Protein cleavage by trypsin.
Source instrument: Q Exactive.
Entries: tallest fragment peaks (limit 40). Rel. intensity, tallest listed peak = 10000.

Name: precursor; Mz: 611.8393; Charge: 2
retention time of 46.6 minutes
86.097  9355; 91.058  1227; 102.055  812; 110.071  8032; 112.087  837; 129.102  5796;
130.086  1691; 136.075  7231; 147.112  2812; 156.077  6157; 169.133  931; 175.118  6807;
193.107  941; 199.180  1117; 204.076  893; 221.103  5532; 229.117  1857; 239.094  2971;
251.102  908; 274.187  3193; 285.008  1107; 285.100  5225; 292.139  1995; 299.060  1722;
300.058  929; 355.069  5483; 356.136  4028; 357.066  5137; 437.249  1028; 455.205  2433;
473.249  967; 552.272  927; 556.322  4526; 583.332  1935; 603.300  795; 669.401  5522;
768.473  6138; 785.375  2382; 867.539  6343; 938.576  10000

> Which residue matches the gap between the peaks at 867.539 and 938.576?
Observed 71.037, residue mass 71.037, matched to alanine (A).

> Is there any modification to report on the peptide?
Yes, specifically oxidation on M1.

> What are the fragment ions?
175.118 y1 +R | 556.322 y6 | 669.401 y7 +L | 768.473 y8 +V | 867.539 y9 +V | 938.576 y10 +A | 285.100 b2 +M[Oxidation]H | 356.136 b3 +A | 455.205 b4 +V | 221.103 b2-CH4SO | 292.139 b3-CH4SO | 86.097 L/I immonium | 110.071 H immonium | 112.087 R-NH3 immonium

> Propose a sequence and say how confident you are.
M[Oxidation]HAVVLGPGLGR
Confidence: 99%
Not ruled out: none close

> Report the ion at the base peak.
m/z 938.576, ion y10, the last 10 residues (AVVLGPGLGR), charge 1+.

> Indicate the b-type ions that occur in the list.
b2, b3 and b4.

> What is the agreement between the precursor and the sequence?
m/z calculated: 611.8399. Resulting error: -1.0 ppm.